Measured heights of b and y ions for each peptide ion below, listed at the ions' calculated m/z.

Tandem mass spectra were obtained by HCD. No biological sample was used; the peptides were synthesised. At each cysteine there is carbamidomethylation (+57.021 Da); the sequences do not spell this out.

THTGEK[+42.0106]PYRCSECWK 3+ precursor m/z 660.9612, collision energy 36
239.114: 999 [b2]
871.885: 350 [y13++]
1285.545: 250 [y9]
821.361: 210 [y12++]
147.113: 200 [y1]
333.192: 170 [y2]
493.223: 130 [y3]
728.329: 110 [y10++]
340.162: 80 [b3]
643.276: 80 [y9++]
696.331: 30 [b6]
709.297: 30 [y5]
792.850: 20 [y11++]
869.328: 20 [y6]
1025.429: 20 [y7]

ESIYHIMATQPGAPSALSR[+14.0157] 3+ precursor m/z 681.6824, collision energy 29
644.373: 999 [y6]
869.484: 939 [y9]
435.246: 649 [y9++]
322.690: 330 [y6++]
772.431: 190 [y8]
743.372: 160 [b6]
945.450: 140 [b8]
1174.556: 130 [b10]
547.320: 110 [y5]
715.410: 100 [y7]
874.413: 100 [b7]
630.288: 90 [b5]
1046.498: 90 [b9]
460.288: 50 [y4]
189.135: 30 [y1]
358.208: 30 [y7++]
389.251: 30 [y3]
523.752: 30 [b9++]
587.782: 30 [b10++]
1399.667: 30 [b13]
217.082: 20 [b2]
276.167: 20 [y2]
473.229: 20 [b8++]
664.819: 20 [b12++]
700.337: 20 [b13++]
997.543: 10 [y10]

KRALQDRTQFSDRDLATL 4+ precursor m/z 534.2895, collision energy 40
573.296: 999 [b14+++]
132.102: 440 [y1]
610.990: 340 [b15+++]
634.670: 280 [b16+++]
549.312: 200 [b9++]
233.150: 190 [y2]
723.876: 100 [b12++]
534.953: 70 [b13+++]
712.410: 70 [b6]
668.352: 60 [b17+++]
434.759: 50 [b7++]
285.203: 40 [b2]
915.982: 30 [b15++]
485.283: 20 [b8++]
622.847: 20 [b10++]
666.363: 20 [b11++]
669.352: 20 [y17+++]
617.318: 10 [y16+++]
688.399: 10 [y6]
890.458: 10 [y8]

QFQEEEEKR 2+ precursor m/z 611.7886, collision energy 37
819.384: 999 [y6]
947.443: 810 [y7]
303.214: 733 [y2]
175.119: 710 [y1]
690.342: 710 [y5]
561.299: 488 [y4]
432.257: 344 [y3]
276.134: 289 [b2]
1094.511: 200 [y8]
404.193: 67 [b3]
474.225: 44 [y7++]
547.759: 44 [y8++]
410.196: 22 [y6++]
345.674: 11 [y5++]

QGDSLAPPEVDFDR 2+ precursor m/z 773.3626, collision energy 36
974.458: 999 [y8]
437.214: 280 [y3]
1045.495: 280 [y9]
175.119: 200 [y1]
877.405: 190 [y7]
487.733: 110 [y8++]
651.310: 110 [y5]
301.114: 80 [b3]
439.206: 70 [y7++]
780.352: 50 [y6]
1245.611: 50 [y11]
388.146: 40 [b4]
552.241: 40 [y4]
1158.579: 40 [y10]
186.087: 30 [b2]
290.146: 20 [y2]
1360.638: 20 [y12]
501.230: 10 [b5]
572.267: 10 [b6]
1417.659: 10 [y13]